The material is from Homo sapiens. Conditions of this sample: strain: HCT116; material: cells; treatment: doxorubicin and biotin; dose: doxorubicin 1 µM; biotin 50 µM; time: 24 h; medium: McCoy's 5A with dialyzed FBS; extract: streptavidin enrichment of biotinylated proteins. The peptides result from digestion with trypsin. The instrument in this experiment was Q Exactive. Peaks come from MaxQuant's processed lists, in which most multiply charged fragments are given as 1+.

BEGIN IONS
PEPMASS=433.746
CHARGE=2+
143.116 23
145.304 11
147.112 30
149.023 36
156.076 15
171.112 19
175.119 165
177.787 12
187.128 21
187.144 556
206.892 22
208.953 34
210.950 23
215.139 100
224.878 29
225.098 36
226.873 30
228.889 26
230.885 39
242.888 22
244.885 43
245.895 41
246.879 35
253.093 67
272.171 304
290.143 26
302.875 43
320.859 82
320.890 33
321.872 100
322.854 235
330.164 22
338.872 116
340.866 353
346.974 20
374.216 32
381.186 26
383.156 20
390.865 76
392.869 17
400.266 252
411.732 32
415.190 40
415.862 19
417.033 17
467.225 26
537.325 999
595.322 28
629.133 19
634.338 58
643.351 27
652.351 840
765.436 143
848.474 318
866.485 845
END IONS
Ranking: {"TLDHKPR": "99%"}
Intensity explained: 68%
Cleavages seen: 6 of 6
From protein: Dolichyl-diphosphooligosaccharide--protein glycosyltransferase subunit STT3B (STT3B, Q8TCJ2)
Species: Homo sapiens
Ion assignments: y4 537.33; prec 866.49; y5 652.35; a2 187.14; y2 272.17; y3 400.27; y1 175.12; y6 765.44; b2 215.14; int(DH) 253.09; y5-H2O 634.34; int(DH-CO) 225.10; y6-H2O^2 374.22; b5 595.32; int(DHK) 381.19; b4 467.23; b3 330.16